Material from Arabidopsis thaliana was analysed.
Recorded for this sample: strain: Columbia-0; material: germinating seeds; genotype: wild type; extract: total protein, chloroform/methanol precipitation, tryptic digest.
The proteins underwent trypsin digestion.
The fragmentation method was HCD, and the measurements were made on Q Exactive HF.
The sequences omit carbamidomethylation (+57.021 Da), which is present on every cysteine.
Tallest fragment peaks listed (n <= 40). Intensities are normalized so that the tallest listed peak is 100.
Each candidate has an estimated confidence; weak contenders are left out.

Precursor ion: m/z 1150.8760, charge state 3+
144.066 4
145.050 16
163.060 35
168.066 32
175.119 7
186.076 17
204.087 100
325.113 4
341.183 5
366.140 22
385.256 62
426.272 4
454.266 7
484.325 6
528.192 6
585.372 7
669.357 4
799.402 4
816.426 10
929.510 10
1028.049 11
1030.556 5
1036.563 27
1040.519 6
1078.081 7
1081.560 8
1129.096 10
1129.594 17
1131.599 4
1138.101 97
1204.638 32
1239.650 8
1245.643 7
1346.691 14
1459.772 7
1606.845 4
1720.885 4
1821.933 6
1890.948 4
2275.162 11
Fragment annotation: 175.119 = y1 | 385.256 = y3 | 484.325 = y4 | 585.372 = y5 | 454.266 = b5 | 669.357 = b7 | 816.426 = b8 | 929.510 = b9 | 1030.556 = b10 | 1245.643 = b12 | 799.402 = b8-NH3 | 426.272 = a5 | 144.066 = HexNAc fragment | 168.066 = HexNAc-2H2O | 186.076 = HexNAc-H2O | 204.087 = HexNAc | 366.140 = HexHexNAc | 528.192 = Hex2HexNAc | 1036.563 = Y0²⁺ | 1138.101 = Y1²⁺ | 341.183 = internal PSGV
Candidate: IPSGVTNFITNTNQTVPLR carrying about 1378 Da of N-glycan of unsettled composition (confidence 90%)